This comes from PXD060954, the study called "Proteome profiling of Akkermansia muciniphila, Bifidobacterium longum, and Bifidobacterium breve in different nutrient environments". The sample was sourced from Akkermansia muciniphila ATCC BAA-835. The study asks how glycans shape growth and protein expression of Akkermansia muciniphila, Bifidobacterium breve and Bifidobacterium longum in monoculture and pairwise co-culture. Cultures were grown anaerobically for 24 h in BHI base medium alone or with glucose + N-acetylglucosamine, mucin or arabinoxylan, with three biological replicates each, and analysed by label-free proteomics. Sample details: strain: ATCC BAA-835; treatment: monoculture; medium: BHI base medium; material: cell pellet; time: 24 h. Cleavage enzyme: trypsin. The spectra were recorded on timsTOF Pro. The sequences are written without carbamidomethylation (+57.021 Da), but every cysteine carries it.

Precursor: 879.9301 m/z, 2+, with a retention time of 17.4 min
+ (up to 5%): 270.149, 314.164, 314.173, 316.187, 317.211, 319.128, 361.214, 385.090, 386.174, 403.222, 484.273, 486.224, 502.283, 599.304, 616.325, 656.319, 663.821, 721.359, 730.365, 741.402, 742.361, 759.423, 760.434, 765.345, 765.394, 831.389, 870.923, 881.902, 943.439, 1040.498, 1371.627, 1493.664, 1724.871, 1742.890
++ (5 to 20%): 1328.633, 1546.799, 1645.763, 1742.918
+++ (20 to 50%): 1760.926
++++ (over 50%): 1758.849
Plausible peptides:
#1 LPSSFTSGEDTLYVSR: uncertain
Observed mass: 1757.846 Da
Interpreted peaks: {"y3": 361.214, "parent-H2O++": 870.923, "y15": 1645.763, "parent": 1758.849}